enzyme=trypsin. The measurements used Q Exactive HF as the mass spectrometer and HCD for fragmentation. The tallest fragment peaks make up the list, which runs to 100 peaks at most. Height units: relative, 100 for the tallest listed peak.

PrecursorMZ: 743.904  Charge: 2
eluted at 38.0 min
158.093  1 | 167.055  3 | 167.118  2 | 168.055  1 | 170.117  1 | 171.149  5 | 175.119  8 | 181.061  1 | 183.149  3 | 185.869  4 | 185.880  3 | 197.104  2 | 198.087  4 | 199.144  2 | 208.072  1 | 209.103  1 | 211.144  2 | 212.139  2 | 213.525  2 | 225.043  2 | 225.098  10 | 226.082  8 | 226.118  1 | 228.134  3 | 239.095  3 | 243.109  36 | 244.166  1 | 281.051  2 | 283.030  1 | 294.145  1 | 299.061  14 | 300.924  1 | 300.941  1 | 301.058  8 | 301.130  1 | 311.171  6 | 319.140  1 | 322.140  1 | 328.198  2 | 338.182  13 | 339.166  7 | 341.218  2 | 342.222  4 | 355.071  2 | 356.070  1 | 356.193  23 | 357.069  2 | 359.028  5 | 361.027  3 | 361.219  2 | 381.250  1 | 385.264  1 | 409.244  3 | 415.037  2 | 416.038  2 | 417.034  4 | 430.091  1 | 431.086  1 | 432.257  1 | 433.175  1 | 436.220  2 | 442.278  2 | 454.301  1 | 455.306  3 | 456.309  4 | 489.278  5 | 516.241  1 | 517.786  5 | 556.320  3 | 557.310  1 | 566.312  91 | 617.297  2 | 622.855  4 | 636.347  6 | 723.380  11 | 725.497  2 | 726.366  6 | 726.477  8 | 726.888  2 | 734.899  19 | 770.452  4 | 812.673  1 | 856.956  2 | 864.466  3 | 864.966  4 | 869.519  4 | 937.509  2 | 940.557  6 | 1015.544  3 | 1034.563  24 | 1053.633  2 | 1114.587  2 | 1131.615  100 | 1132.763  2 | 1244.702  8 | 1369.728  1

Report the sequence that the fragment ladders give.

A precursor at m/z 743.904 with charge 2+ means a neutral mass of 1485.793 Da.

In the y series, reading runs from the C-terminus and begins at water plus a proton (19.018):
y1 175.119: +156.101 = R
y3 361.219: +186.100 = a mass that would fit S + V
y4 432.257: +71.038 = A
y5 489.278: +57.021 = G
y6 636.347: +147.069 = F
y7 723.380: +87.033 = S
y? 937.509: +214.129 = a mass that would fit L/I + T
y? 1034.563: +97.054 = P
y? 1131.615: +97.052 = P
y? 1244.702: +113.087 = L/I
End of the y ladder to MH+: 242.10 = a mass that would fit N + Q

The b series goes from the N-terminus, and its starting value is a proton (1.007):
b2 243.109: +242.102 = a mass that would fit N + Q
b3 356.193: +113.084 = L/I

So far the sequence reads <242.102>LPP<214.129>SFGA<186.100>R, with masses in place of the unread parts. Read L as L or I.

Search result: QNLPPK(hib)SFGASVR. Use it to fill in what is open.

The gap of 242.102 is QN, calculated 242.102.
The gap of 214.129 is K(hib), calculated 214.132.
The gap of 186.100 is SV, calculated 186.100.
The peptide's calculated mass is 1485.794 Da.

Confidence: fairly high, 90%
Explained peaks: 175.12: y(1); 361.22: y(3); 432.26: y(4); 489.28: y(5); 636.35: y(6); 723.38: y(7); 937.51: y(8); 1034.56: y(9); 517.79: y(9)++; 1131.62: y(10); 566.31: y(10)++; 1244.70: y(11); 622.86: y(11)++; 243.11: b(2); 356.19: b(3); 158.09: y(1)-NH3; 1114.59: y(10)-NH3; 557.31: y(10)-H2O++; 225.10: b(2)-H2O; 226.08: b(2)-NH3; 338.18: b(3)-H2O; 339.17: b(3)-NH3; 436.22: b(4)-NH3; 328.20: a(3); 734.90: parent-H2O++; 183.15: int(LP-CO); 211.14: int(LP); 228.13: int(NL); 409.24: int(PPK(hib))